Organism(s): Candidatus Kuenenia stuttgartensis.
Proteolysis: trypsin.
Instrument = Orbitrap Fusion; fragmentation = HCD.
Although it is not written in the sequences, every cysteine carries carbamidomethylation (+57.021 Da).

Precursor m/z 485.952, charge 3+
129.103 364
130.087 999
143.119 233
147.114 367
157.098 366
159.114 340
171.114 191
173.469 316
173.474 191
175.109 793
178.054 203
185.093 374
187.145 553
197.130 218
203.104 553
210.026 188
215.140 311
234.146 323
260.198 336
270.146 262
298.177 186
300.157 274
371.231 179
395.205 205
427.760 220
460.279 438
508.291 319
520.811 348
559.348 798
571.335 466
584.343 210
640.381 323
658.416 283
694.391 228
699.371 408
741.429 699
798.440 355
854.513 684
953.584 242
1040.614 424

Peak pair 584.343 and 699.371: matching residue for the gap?
They sit 115.028 apart, and that matches aspartate (D) (residue mass 115.027).

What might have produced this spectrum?
1) GIDKAVDVVVAELK (prob. 99%)

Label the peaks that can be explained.
y1-H2O = 129.10; y1-NH3 = 130.09; a2 = 143.12; y1 = 147.11; b2 = 171.11; y2 = 260.20; int. VAE = 300.16; y3-H2O = 371.23; y4 = 460.28; y5 = 559.35; b6 = 584.34; y6 = 658.42; b7 = 699.37; b8 = 798.44

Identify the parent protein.
Chaperonin GroEL (groEL, Q1PY41, Kuenenia stuttgartiensis), residues 119 to 132.

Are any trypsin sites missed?
Yes: after K4 (1 in all).

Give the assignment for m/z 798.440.
The peak at m/z 798.440 is b8: the first 8 residues (GIDKAVDV), charge 1+.

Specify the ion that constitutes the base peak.
That peak, m/z 130.087, is y1-NH3: the last residue (K), charge 1+ after loss of ammonia.